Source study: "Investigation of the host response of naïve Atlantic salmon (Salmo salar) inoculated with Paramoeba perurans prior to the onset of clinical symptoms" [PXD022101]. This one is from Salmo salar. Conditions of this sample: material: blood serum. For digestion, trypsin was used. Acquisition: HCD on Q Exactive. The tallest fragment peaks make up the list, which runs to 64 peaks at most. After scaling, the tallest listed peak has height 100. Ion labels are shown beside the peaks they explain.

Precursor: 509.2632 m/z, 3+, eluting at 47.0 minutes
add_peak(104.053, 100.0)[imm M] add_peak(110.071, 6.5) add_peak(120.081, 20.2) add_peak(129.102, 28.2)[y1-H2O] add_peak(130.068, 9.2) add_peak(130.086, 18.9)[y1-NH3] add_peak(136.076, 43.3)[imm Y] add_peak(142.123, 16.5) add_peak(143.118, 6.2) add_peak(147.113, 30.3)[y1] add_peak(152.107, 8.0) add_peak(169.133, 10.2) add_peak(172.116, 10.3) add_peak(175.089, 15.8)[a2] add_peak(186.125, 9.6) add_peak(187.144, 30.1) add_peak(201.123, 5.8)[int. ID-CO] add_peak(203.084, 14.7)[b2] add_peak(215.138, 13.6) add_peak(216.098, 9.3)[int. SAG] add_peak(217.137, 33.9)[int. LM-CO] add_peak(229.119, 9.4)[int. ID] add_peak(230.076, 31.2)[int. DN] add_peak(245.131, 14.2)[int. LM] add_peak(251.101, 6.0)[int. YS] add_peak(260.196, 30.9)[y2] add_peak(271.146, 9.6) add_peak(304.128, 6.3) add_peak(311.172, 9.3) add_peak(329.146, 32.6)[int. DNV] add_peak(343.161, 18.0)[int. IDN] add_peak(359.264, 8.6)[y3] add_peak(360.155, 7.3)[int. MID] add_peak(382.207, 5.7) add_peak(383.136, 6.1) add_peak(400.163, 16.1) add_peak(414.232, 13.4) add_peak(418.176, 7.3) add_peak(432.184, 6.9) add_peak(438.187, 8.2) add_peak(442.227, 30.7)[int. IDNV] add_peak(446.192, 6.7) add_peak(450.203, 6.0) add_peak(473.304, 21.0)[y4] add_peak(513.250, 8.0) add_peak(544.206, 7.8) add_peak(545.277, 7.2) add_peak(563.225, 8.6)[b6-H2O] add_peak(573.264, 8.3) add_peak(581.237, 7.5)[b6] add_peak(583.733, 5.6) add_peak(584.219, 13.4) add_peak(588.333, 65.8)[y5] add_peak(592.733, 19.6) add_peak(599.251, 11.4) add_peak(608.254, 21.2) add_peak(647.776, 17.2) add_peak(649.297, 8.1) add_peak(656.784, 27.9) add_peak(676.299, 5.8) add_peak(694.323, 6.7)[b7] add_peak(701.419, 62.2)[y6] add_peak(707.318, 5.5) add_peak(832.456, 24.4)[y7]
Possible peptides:
1. MAYSAGLMIDNVLK (confidence 99%)
PTMs: none | Molecular formula: C67H112N16O20S2 | Error: -0.2 ppm | Backbone bonds with an ion: 9 of 13 | Precursor neutral mass: 1524.768 Da